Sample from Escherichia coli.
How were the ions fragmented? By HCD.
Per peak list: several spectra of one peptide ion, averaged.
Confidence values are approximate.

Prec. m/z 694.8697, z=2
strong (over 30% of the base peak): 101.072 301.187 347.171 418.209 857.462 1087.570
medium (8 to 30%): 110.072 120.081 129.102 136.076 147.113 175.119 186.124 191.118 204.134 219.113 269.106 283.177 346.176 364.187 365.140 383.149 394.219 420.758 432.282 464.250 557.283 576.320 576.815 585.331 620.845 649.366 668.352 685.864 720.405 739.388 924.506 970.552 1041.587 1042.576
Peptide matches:
  FAQAIHAK(+58.01)YPGK | 0.99
Modifications: carboxymethylation on K8 | Monoisotopic mass: 1387.7248 Da | Explained intensity: 56% | Bonds covered: 9 of 11 | Protein: Isocitrate lyase (aceA, P0A9G6) | Order taken from the database: F1-A2, I5-H6
Peak identities:
ion	m/z
imm(Q)	101.072
imm(H)	110.072
imm(F)	120.081
y1-H2O+	129.102
imm(Y)	136.076
y1+	147.113
y2-H2O+	186.124
a2+	191.118
y2+	204.134
b2+	219.113
y3-H2O+	283.177
y3+	301.187
b3+	347.171
b4+	418.209
y4+	464.250
b6+	668.352
precursor-H2O++	685.864
b7+	739.388
y9+	1042.576